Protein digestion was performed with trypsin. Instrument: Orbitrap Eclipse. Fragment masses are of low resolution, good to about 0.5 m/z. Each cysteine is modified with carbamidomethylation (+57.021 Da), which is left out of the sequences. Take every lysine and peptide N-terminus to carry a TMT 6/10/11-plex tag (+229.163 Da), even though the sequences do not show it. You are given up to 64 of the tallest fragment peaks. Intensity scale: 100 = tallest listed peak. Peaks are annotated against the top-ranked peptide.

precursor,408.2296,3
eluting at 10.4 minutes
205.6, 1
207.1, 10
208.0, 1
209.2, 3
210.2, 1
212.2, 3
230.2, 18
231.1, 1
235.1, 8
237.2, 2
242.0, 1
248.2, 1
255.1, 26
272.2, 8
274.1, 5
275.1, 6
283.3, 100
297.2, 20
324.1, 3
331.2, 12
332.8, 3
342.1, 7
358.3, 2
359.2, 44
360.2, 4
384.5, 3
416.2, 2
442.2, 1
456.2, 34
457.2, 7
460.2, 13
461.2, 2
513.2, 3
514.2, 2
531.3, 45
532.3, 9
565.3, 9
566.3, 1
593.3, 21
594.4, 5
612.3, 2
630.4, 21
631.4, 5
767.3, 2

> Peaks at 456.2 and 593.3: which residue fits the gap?
Spacing 137.1 -> histidine (H), residue mass 137.1.

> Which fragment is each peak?
- y2, 272.2
- y4, 460.2
- y5, 531.3
- y6, 630.4
- y7^2, 384.5
- b2, 456.2
- b3, 593.3
- b3^2, 297.2
- y2-NH3, 255.1
- y3-NH3, 342.1
- y5-H2O, 513.2
- a1, 331.2
- a3, 565.3
- y3 or b1, 359.2
- b2+i, 457.2
- y4+i, 461.2
- y5+i, 532.3
- b3+i, 594.4
- y6+i, 631.4

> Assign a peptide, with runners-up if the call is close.
EPHVATSPR, 0.99

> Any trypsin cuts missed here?
Zero missed sites.

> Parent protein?
Aminopeptidase NAALADL1 (Naaladl1, Q7M758), residues 72 to 80.

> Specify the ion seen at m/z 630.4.
Ion y6 is the peak at m/z 630.4: the last 6 residues (VATSPR), charge 1+.